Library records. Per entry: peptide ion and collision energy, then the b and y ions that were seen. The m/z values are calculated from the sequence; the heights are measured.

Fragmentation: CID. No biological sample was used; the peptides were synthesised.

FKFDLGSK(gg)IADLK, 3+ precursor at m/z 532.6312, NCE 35
260.20 76 y2
276.17 14 b2
375.22 11 y3
401.25 7 y6^2
423.24 3 b3
444.76 10 y7^2
446.26 22 y4
473.27 16 y8^2
519.27 9 b8^2
538.27 13 b4
559.34 26 y5
575.82 11 b9^2
587.33 3 y10^2
611.33 10 b10^2
651.35 17 b5
660.86 74 y11^2
668.85 100 b11^2
708.37 7 b6
725.39 15 b12^2
795.40 6 b7
801.48 4 y6
888.51 2 y7
945.54 3 y8
1037.54 2 b8

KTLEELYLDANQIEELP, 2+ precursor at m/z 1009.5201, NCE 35
472.28 2 b4
601.32 4 b5
709.86 2 b12^2
714.40 12 b6
728.38 2 y6
766.40 3 b13^2
830.93 7 b14^2
842.43 3 y7
877.47 17 b7
895.45 39 b15^2
913.46 10 y8
951.99 100 b16^2
990.55 23 b8
1105.58 8 b9
1141.57 3 y10
1176.61 4 b10
1290.66 2 b11
1304.64 2 y11
1418.72 4 b12
1531.80 6 b13
1660.84 2 b14
1789.89 3 b15

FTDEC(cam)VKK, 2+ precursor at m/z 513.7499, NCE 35
147.11 3 y1
249.12 20 b2
267.66 3 y4^2
275.21 8 y2
332.18 4 y5^2
364.15 11 b3
374.28 4 y3
389.69 19 y6^2
440.70 42 b7^2
493.19 15 b4
534.31 14 y4
653.22 8 b5
663.35 37 y5
752.29 10 b6
778.38 100 y6
879.42 23 y7
880.39 14 b7

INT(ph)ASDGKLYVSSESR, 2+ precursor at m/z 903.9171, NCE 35
262.15 10 y2
391.19 6 y3
409.15 3 b3
434.18 2 b8^2
478.23 13 y4
480.19 1 b4
490.73 2 b9^2
534.79 6 y9^2
563.30 12 y10^2
565.26 80 y5
567.22 9 b5
572.26 5 b10^2
620.81 5 y11^2
664.33 52 y6
665.31 12 b12^2
682.24 34 b6
699.85 57 y13^2
708.82 11 b13^2
739.27 12 b7
773.35 9 b14^2
790.35 13 y14^2
827.39 82 y7
847.38 20 y15^2
867.36 32 b8
940.47 58 y8
980.44 8 b9
1068.57 5 y9
1125.59 100 y10
1143.51 10 b10
1240.62 25 y11
1242.58 16 b11
1327.65 40 y12
1329.61 2 b12
1398.69 31 y13
1545.68 7 b14
1579.70 2 y14
1632.72 7 b15

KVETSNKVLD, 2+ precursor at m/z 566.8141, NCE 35
228.17 4 b2
247.13 14 y2
346.20 3 y3
357.21 6 b3
388.71 2 y7^2
394.22 2 b7^2
443.75 31 b8^2
458.26 3 b4
474.29 12 y4
500.30 100 b9^2
502.77 3 y9^2
545.29 11 b5
588.34 3 y5
659.34 6 b6
675.37 4 y6
776.41 11 y7
787.43 23 b7
886.50 25 b8
905.46 23 y8
999.58 2 b9
1004.53 22 y9

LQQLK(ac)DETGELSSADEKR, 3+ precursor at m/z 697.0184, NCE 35
242.15 10 b2
303.21 3 y2
353.18 2 y6^2
370.21 8 b3
396.70 1 y7^2
432.26 3 y3
453.24 2 y8^2
483.29 4 b4
546.27 2 y10^2
547.28 2 y4
596.79 3 y11^2
618.32 2 y5
649.34 1 b11^2
653.40 17 b5
661.32 8 y12^2
705.35 3 y6
718.83 25 y13^2
768.43 2 b6
792.38 5 y7
803.88 37 y14^2
860.42 36 y15^2
897.47 1 b7
905.47 2 y8
924.45 100 y16^2
988.48 1 y17^2
998.52 1 b8
1091.53 1 y10
1184.58 2 b10

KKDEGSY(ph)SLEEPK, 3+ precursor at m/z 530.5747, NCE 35
186.62 2 b3^2
187.11 2 y3^2
244.17 64 y2
257.20 2 b2
279.65 1 b5^2
308.17 4 y5^2
323.16 3 b6^2
351.69 5 y6^2
372.22 9 b3
373.21 13 y3
444.68 35 b7^2
473.20 19 y7^2
488.19 18 b8^2
501.27 13 b4
502.25 79 y4
516.72 45 y8^2
544.74 49 b9^2
545.23 21 y9^2
558.29 8 b5
609.75 38 y10^2
615.33 33 y5
645.32 8 b6
667.26 6 y11^2
673.78 67 b11^2
702.37 100 y6
722.31 10 b12^2
731.31 20 y12^2
888.35 7 b7
945.40 14 y7
975.38 5 b8
1088.47 1 b9
1089.45 2 y9
1218.49 1 y10

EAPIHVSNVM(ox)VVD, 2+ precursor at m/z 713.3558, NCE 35
233.11 6 y2
298.14 3 b3
332.18 4 y3
367.70 1 b7^2
411.22 3 b4
424.72 3 b8^2
474.25 2 b9^2
479.22 15 y4
508.25 3 y9^2
547.77 24 b10^2
548.28 12 b5
564.79 4 y10^2
578.29 7 y5
597.30 100 b11^2
613.32 37 y11^2
646.84 62 b12^2
647.35 87 b6
648.83 5 y12^2
692.33 27 y6
734.38 3 b7
779.36 5 y7
848.43 6 b8
878.43 2 y8
947.49 25 b9
1015.49 5 y9
1094.53 15 b10
1193.60 13 b11
1225.62 5 y11

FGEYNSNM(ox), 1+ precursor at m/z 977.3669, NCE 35
280.10 5 y2
334.14 10 b3
367.13 11 y3
481.17 69 y4
497.20 15 b4
611.25 63 b5
644.23 75 y5
698.28 49 b6
773.28 15 y6
812.32 100 b7
830.30 11 y7